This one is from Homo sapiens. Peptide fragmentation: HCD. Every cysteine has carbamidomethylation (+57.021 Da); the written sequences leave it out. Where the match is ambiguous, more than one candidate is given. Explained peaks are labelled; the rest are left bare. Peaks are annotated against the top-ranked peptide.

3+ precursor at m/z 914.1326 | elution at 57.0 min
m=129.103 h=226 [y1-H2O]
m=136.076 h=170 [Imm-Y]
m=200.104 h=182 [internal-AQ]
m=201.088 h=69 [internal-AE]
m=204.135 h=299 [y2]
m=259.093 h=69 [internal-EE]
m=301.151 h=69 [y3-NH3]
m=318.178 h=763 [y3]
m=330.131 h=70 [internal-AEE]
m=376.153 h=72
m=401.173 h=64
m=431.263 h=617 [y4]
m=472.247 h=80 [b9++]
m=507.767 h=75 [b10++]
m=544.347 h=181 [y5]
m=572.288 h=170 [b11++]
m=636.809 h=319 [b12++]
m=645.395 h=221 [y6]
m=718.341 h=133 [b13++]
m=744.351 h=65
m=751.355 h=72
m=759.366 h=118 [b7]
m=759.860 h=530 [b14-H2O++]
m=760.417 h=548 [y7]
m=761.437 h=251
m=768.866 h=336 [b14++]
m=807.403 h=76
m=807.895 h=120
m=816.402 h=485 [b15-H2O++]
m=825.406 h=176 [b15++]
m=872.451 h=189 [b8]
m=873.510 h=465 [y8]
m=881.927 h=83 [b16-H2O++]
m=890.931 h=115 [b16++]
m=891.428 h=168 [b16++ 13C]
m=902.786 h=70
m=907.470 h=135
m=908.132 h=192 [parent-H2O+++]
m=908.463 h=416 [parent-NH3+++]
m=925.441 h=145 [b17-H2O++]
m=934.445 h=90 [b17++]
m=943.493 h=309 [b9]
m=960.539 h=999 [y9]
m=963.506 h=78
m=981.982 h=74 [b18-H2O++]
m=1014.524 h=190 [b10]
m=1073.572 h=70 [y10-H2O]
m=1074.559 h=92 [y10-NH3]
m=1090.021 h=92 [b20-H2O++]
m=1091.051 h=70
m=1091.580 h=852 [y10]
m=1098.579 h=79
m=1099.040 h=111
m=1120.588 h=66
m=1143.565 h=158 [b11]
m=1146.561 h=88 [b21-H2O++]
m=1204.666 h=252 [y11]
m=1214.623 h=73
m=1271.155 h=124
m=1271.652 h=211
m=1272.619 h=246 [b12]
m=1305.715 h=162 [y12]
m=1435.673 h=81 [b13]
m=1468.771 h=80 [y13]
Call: KAQNSTELAAEEYTLMSIDTIINGK
Probability correct: 0.99
Mods: none
Formula: C117H194N30O43S
Mass error: +4.5 ppm
Protein's organism: Homo sapiens
Observed mass: 2739.376 Da
Residues the ladder does not order: K1-E7, G24-K25